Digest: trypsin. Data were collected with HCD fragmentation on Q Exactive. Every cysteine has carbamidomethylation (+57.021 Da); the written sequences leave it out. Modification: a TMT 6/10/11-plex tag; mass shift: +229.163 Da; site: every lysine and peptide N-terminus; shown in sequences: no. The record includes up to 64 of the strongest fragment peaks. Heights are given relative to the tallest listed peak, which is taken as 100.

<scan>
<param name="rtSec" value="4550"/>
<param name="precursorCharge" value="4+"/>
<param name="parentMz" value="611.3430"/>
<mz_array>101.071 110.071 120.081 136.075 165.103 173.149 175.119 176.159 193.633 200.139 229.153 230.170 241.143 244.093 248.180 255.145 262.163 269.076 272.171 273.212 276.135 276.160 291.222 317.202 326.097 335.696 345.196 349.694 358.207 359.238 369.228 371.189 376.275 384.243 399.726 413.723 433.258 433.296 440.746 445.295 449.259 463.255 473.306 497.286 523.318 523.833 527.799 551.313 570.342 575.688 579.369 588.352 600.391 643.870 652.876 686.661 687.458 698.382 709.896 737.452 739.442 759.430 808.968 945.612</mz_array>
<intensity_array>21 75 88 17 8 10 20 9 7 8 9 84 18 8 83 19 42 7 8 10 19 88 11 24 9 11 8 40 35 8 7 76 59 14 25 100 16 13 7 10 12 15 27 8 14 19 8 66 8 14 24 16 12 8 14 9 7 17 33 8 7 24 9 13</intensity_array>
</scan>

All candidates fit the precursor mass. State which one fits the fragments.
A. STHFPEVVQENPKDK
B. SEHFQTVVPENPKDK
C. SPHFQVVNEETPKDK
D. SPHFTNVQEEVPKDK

Candidate C.

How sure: 99%
Identified fragments:
101.071: imm. Q
110.071: imm. H
120.081: imm. F
230.170: tag ion
244.093: NE internal
276.135: FQ internal
276.160: b(3)(2+)
317.202: b(1)
349.694: b(4)(2+)
376.275: y(1)
413.723: b(5)(2+)
463.255: b(6)(2+)
473.306: y(4)(2+)
523.318: a(3)
523.833: y(5)(2+)
551.313: b(3)
570.342: PKD internal
588.352: y(6)(2+)
643.870: y(7)-H2O(2+)
652.876: y(7)(2+)
698.382: b(4)
709.896: y(8)(2+)
759.430: y(9)(2+)
808.968: y(10)(2+)
945.612: y(4)